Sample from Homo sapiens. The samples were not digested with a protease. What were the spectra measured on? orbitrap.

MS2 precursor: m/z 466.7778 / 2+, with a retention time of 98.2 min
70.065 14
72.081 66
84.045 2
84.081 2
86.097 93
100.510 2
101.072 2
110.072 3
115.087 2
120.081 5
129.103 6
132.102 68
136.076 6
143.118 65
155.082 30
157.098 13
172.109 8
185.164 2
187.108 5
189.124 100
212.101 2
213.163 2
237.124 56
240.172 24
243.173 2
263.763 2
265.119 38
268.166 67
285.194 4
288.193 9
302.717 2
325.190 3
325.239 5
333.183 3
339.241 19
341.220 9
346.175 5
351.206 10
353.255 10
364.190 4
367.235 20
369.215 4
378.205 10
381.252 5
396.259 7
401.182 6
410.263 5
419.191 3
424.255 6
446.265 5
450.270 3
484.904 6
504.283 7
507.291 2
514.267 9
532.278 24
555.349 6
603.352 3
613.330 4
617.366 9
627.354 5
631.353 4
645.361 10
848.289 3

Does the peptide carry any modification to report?
None.

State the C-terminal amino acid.
Leucine or isoleucine, written L/I.

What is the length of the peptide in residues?
9 amino acid residues.

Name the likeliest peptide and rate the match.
{"TYLPGIVGL": 0.99}

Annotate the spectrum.
y1 (132.102) | y2 (189.124) | y3 (288.193) | y6 (555.349) | b2 (265.119) | b3 (378.205) | b5 (532.278) | b6 (645.361) | b5-H2O (514.267) | b6-H2O (627.354) | a2 (237.124) | a5 (504.283) | a6 (617.366) | internal VG-CO (129.103) | internal PG (155.082) | internal VG (157.098) | internal LPG (268.166) | internal PGIV (367.235) | internal LPGI (381.252) | internal PGIVG (424.255) | imm P (70.065) | imm V (72.081) | imm L/I (86.097) | imm Y (136.076)

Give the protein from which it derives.
Ubiquitin carboxyl-terminal hydrolase 39 (USP39, Q53GS9), residues 219 to 227.